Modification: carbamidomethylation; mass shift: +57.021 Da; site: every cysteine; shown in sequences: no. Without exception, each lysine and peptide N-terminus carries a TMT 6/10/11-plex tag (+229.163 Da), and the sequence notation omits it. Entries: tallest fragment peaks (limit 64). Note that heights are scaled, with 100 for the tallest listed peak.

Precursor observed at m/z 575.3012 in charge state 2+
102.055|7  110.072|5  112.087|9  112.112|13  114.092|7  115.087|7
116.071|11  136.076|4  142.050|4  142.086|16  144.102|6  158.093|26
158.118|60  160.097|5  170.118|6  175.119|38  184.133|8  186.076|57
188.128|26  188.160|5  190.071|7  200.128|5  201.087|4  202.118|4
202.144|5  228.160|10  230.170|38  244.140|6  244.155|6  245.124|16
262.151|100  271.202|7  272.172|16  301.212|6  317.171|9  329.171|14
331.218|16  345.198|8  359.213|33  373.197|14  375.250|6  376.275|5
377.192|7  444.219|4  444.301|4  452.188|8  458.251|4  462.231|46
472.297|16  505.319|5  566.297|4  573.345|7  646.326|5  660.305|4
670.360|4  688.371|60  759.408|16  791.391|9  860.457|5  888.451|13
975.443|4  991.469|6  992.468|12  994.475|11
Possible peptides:
1. ELTDAESR [firm, 99%]
Formula: C44[13C]4H81N12[15N]O19 | Precursor mass error: +0.2 ppm | Backbone bonds with an ion: 7 of 7 | Protein: Transcription factor EB (Tfeb, Q9R210) | Location: 220-227 | Taxon: Mus musculus | Order not fixed by the main ion series: none
Assigned peaks: 262.151 y2, 688.371 b4, 462.231 y4, 175.119 y1, 230.170 cleaved tag, 359.213 b1, 158.093 y1-17, 759.408 b5, 331.218 a1, 245.124 y2-17, 472.297 b2, 888.451 b6, 791.391 y7, 112.087 Imm-R-17, 573.345 b3, 102.055 Imm-E, 244.140 y2-18, 860.457 a6, 670.360 b4-18, 201.087 int(AE), 444.301 a2, 566.297 precursor-18^2, 444.219 y4-18

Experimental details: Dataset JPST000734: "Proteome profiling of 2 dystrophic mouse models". Sample species: Mus musculus. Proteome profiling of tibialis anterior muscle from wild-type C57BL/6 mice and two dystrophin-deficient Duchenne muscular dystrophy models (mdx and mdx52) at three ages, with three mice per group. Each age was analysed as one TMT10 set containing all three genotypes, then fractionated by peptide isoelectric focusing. Peptides were generated by digestion with trypsin. Tandem mass spectra were obtained on Q Exactive by means of HCD fragmentation.